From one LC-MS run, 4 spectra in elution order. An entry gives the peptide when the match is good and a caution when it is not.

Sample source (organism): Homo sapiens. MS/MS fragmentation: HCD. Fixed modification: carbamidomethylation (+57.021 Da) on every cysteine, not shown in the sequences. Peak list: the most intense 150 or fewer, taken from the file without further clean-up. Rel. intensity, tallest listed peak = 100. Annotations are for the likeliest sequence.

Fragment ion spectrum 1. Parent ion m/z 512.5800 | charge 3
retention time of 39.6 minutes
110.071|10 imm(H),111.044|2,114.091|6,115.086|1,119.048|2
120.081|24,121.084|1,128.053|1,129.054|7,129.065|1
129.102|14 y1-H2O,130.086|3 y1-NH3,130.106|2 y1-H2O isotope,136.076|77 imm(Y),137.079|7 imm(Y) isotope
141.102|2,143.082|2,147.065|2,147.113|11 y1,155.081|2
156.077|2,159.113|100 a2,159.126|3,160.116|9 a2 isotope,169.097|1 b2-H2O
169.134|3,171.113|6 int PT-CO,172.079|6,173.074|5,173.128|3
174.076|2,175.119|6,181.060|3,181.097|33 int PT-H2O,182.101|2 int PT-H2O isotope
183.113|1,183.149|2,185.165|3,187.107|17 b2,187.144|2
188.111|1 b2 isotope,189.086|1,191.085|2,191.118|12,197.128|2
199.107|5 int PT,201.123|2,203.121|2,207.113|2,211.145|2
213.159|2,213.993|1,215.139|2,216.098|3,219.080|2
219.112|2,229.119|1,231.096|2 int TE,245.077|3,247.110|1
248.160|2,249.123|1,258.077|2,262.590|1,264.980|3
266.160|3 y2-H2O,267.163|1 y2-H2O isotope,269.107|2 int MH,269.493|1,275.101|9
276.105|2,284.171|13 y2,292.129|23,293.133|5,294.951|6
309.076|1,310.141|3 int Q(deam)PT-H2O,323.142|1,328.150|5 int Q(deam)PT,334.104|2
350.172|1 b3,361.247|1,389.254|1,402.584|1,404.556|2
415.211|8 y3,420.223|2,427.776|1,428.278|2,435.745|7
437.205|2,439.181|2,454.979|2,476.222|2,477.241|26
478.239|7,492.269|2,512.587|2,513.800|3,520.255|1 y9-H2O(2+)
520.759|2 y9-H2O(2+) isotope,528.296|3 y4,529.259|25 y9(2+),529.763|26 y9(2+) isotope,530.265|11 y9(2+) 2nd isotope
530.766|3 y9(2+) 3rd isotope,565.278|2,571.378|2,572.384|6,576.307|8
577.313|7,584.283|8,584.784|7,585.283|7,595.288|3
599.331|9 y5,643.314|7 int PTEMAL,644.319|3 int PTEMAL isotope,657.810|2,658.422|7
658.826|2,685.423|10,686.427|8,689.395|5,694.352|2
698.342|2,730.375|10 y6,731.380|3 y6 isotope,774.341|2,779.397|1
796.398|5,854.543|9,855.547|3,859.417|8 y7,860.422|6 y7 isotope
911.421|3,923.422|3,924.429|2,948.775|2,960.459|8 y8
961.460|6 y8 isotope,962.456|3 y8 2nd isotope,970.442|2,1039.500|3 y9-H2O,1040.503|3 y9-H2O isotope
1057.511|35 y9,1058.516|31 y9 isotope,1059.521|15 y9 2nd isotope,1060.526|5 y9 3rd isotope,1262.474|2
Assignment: SVYQ(deam)PTEMALMHK - likely, 70%; alternatively SVYQPTEMALMHK isolated at M+1 - unlikely, 25%
Deamidation and a 13C precursor both add about 1 Da.

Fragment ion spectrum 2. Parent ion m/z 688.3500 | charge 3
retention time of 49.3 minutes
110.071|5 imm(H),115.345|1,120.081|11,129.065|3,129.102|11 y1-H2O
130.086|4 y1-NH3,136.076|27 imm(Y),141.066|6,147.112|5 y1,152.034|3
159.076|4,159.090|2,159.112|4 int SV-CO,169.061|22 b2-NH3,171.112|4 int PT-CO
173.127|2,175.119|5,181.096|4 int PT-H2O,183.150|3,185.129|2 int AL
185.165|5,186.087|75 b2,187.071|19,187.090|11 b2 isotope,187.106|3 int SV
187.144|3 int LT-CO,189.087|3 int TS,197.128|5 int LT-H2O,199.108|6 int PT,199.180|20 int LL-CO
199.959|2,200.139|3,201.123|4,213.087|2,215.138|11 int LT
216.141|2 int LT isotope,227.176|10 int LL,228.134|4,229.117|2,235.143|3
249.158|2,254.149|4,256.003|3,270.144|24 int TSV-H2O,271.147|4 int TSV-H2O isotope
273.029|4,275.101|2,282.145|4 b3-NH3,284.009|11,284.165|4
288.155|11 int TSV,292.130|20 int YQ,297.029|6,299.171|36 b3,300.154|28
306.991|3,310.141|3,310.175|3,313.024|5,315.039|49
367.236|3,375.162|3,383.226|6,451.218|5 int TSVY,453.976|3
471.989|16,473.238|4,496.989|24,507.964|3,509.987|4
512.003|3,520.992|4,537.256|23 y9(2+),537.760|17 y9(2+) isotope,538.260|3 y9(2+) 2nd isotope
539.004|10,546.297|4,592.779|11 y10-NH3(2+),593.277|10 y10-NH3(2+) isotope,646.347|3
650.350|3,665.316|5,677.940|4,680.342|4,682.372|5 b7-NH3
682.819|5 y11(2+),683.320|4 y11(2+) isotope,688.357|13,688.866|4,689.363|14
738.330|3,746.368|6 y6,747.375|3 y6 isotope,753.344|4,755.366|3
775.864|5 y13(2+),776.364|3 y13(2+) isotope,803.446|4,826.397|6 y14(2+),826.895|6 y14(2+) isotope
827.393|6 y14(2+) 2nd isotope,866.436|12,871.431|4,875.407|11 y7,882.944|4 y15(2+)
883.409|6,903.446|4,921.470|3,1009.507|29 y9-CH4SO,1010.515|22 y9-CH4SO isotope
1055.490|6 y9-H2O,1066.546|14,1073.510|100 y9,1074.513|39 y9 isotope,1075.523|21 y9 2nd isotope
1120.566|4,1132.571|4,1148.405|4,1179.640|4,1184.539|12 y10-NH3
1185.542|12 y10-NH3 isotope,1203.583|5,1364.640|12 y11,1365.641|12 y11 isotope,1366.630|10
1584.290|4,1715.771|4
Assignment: GQLLTSVYQPTEMALM(ox)HK - possible, 60%; alternatively GQLLTSVYQPTEM(ox)ALMHK - possible, 40%
Positional isomers that this scan does not fully resolve.

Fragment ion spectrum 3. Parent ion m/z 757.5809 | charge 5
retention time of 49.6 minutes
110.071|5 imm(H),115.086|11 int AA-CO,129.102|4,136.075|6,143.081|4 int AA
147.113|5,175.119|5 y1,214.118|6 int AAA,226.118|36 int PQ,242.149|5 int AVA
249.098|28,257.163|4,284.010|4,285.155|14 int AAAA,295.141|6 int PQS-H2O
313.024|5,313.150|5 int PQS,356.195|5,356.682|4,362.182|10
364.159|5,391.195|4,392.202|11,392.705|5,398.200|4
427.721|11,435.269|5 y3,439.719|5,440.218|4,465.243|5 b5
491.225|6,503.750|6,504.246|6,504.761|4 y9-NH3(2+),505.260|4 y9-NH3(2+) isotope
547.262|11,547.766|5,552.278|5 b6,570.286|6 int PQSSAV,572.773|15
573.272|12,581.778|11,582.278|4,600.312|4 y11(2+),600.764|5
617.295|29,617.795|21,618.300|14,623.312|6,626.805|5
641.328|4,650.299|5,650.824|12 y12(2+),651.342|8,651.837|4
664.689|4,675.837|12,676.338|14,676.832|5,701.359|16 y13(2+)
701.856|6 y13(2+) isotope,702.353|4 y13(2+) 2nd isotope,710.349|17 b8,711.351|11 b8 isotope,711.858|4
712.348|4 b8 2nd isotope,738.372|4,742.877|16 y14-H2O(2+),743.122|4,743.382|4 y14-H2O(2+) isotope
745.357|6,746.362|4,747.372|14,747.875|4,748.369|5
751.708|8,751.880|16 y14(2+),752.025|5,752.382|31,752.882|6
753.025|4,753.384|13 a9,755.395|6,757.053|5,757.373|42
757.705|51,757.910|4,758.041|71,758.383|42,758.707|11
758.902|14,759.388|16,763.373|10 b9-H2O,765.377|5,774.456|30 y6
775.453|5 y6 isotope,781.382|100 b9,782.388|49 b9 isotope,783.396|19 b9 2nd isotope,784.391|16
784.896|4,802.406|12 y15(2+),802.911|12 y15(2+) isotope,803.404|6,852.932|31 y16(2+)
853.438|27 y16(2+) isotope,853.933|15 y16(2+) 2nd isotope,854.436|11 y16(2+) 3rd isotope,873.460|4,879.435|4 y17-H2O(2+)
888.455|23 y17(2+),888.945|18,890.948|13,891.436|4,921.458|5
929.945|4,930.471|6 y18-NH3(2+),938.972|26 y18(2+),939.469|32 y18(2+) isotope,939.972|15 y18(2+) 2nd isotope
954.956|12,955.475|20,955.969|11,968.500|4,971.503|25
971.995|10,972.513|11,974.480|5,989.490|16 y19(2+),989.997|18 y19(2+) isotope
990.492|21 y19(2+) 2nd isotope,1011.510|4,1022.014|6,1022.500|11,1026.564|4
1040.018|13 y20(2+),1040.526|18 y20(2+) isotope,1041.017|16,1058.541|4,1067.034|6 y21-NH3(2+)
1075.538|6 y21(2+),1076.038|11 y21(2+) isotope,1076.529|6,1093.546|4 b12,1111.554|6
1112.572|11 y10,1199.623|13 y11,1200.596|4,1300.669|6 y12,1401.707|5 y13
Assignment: PPQAASTGAPQSSAVAAAAATTTATTTTTSSGGHPLEFLR - confident, 98%

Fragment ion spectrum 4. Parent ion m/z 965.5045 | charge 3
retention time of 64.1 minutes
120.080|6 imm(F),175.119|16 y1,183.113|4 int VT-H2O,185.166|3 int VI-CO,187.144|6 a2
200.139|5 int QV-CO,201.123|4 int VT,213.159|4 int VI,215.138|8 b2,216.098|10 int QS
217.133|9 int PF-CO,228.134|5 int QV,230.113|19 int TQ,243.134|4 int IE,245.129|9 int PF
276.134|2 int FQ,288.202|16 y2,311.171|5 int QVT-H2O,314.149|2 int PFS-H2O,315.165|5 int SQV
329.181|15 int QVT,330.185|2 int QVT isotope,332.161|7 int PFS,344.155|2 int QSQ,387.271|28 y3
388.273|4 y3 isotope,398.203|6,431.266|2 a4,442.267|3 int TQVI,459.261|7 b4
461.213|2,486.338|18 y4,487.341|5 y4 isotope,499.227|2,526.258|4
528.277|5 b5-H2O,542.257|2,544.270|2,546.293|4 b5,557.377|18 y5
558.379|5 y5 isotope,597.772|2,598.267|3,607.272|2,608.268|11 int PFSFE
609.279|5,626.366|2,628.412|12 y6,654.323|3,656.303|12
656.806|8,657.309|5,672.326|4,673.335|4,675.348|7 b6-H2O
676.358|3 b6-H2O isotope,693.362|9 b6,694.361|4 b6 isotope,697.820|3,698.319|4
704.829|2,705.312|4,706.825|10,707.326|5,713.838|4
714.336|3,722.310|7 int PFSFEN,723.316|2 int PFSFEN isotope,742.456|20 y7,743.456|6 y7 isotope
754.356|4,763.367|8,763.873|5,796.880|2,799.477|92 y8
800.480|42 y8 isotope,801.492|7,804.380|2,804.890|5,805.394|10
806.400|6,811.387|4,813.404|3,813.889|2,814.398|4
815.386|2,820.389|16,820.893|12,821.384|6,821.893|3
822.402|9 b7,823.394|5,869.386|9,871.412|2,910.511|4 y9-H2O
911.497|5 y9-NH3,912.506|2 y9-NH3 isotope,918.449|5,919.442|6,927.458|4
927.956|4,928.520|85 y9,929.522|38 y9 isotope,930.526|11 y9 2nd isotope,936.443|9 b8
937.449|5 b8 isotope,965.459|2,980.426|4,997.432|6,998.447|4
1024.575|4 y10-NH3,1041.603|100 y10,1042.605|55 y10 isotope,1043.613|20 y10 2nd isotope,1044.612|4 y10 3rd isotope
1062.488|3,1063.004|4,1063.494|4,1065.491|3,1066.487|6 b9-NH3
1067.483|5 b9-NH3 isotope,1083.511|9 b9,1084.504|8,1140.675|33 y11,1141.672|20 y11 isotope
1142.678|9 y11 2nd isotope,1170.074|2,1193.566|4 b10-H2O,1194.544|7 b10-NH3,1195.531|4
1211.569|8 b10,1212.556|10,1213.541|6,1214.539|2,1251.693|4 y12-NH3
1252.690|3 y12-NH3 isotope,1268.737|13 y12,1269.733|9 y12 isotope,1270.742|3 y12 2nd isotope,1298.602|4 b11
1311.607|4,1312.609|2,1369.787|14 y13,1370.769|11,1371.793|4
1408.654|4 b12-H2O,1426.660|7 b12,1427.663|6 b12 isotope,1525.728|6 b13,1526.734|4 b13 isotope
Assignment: LTPFSFENFQSQVTQVIEGNAAVVLR - confident, 99%